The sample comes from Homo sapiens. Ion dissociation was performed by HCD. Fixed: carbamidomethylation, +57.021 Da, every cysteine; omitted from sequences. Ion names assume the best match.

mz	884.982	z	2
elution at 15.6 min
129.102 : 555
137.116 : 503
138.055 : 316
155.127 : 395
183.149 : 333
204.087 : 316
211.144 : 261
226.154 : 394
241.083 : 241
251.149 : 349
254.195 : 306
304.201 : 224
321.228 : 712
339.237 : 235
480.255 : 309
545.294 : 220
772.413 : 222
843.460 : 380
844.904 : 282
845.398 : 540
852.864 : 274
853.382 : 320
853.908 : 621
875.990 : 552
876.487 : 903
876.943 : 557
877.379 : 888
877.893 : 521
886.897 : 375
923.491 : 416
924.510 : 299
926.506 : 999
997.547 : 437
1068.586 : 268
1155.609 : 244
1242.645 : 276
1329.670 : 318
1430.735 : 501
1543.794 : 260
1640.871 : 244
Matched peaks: 926.506 -> y8, 876.487 -> precursor-18^2+ 13C, 321.228 -> b3-18, 875.990 -> precursor-18^2+, 1430.735 -> y14, 997.547 -> y9, 923.491 -> b10-17, 226.154 -> b2, 843.460 -> b9, 183.149 -> int(PL-28), 1329.670 -> y13, 1242.645 -> y12, 1068.586 -> b11, 211.144 -> int(PL), 1543.794 -> y15, 1640.871 -> y16, 1155.609 -> y11, 339.237 -> b3, 772.413 -> b8, 545.294 -> y5
Potential peptides:
1. KPLTSSSAAPQRPISTQ, 0.99
Modified residues: none | Chemical formula: C75H129N23O26 | Monoisotopic mass: 1767.9479 Da | From protein: Microtubule-associated protein RP/EB family member 1 (MAPRE1, Q15691) | Location: 151-167 | Species: Homo sapiens | Neutral mass: 1767.949 Da